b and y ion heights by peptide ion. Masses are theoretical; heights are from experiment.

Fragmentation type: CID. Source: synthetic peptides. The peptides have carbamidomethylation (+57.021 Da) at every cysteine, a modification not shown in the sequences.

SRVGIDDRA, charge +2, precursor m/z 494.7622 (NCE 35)
-----
peak(244.140, 3) b2+
peak(246.156, 22) y2+
peak(343.209, 2) b3+
peak(361.183, 73) y3+
peak(373.196, 1) y7++
peak(400.230, 3) b4+
peak(450.238, 42) b8++
peak(451.246, 12) y8++
peak(476.210, 21) y4+
peak(513.314, 3) b5+
peak(589.294, 2) y5+
peak(628.341, 100) b6+
peak(646.315, 8) y6+
peak(743.368, 20) b7+
peak(745.384, 10) y7+
-----

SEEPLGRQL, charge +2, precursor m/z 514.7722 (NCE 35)
-----
peak(217.082, 35) b2+
peak(260.160, 3) y2+
peak(293.687, 6) y5++
peak(342.214, 21) y6++
peak(346.124, 36) b3+
peak(406.735, 16) y7++
peak(416.262, 5) y3+
peak(443.177, 2) b4+
peak(449.225, 21) b8++
peak(471.256, 1) y8++
peak(473.283, 25) y4+
peak(556.261, 9) b5+
peak(586.367, 5) y5+
peak(613.283, 2) b6+
peak(683.420, 100) y6+
peak(769.384, 8) b7+
peak(812.462, 19) y7+
peak(897.442, 1) b8+
-----

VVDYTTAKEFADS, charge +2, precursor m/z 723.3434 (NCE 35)
-----
peak(221.077, 4) y2+
peak(292.114, 3) y3+
peak(314.171, 8) b3+
peak(439.182, 4) y4+
peak(477.234, 5) b4+
peak(568.225, 4) y5+
peak(577.790, 4) b10++
peak(578.282, 12) b5+
peak(613.309, 9) b11++
peak(624.275, 2) y11++
peak(670.822, 100) b12++
peak(679.330, 7) b6+
peak(696.320, 24) y6+
peak(750.367, 11) b7+
peak(767.357, 18) y7+
peak(868.405, 25) y8+
peak(878.462, 6) b8+
peak(969.452, 23) y9+
peak(1007.504, 15) b9+
peak(1132.516, 8) y10+
peak(1154.573, 25) b10+
peak(1225.610, 29) b11+
peak(1247.543, 20) y11+
-----

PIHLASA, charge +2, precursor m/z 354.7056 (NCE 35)
-----
peak(177.087, 81) y2+
peak(211.144, 2) b2+
peak(231.147, 3) b4++
peak(248.124, 11) y3+
peak(266.666, 23) b5++
peak(310.182, 96) b6++
peak(348.203, 13) b3+
peak(461.287, 24) b4+
peak(498.267, 2) y5+
peak(532.324, 100) b5+
peak(611.351, 3) y6+
peak(619.356, 22) b6+
-----

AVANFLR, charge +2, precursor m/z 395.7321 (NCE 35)
-----
peak(171.113, 27) b2+
peak(175.119, 4) y1+
peak(242.150, 5) b3+
peak(288.203, 4) y2+
peak(310.679, 3) y5++
peak(356.193, 2) b4+
peak(360.214, 3) y6++
peak(435.271, 5) y3+
peak(503.261, 2) b5+
peak(549.314, 12) y4+
peak(616.345, 2) b6+
peak(620.352, 100) y5+
-----